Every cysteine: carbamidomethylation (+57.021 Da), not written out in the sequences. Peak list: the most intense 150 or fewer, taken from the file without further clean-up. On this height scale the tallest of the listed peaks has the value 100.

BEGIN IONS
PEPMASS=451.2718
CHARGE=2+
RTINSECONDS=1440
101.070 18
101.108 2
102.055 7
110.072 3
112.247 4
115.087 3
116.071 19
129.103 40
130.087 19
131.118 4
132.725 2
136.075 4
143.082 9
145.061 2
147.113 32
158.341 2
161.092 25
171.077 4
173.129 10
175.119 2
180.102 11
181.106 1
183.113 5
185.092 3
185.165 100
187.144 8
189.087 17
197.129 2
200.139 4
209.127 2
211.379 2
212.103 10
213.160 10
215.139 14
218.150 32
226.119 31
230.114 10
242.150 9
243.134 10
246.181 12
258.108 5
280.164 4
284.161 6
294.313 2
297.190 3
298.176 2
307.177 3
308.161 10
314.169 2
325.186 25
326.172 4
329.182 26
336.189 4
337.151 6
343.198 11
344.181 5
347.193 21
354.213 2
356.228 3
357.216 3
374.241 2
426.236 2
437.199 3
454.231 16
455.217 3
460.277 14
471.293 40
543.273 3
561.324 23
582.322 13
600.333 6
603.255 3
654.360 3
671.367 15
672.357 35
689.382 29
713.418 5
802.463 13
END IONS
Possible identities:
  VIQTIEAK [99%]
Chemical formula: C40H72N10O13; Mass error: +1.1 ppm; Explained intensity: 63%; Bonds covered: 7 of 7; Protein match: Iron compound ABC transporter periplasmic iron compound-binding protein (TPE_0067, S5ZRD8); Position in protein: 156-163; Order taken from the database: none
Fragment ions:
147.113 y1
218.150 y2
347.193 y3
460.277 y4
561.324 y5
689.382 y6
802.463 y7
213.160 b2
129.103 y1-H2O
130.087 y1-NH3
200.139 y2-H2O
329.182 y3-H2O
671.367 y6-H2O
672.357 y6-NH3
336.189 y6-H2O^2+
185.165 a2
187.144 int(TI-CO)
197.129 int(TI-H2O)
212.103 int(QT-H2O)
215.139 int(TI)
230.114 int(QT)
242.150 int(IQ)
243.134 int(IE)
314.169 int(IEA)
325.186 int(IQT-H2O)
326.172 int(TIE-H2O)
343.198 int(IQT)
344.181 int(TIE)
101.070 imm(Q)
101.108 imm(K)
102.055 imm(E)
Looks chimeric with: TSLEPQVK (2+, m/z 451.25): b2 189.087, y2 246.181, y3 374.241, y4 471.293, y5 600.333, y6 713.418

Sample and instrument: Proteolysis: trypsin. Instrument used: Q Exactive.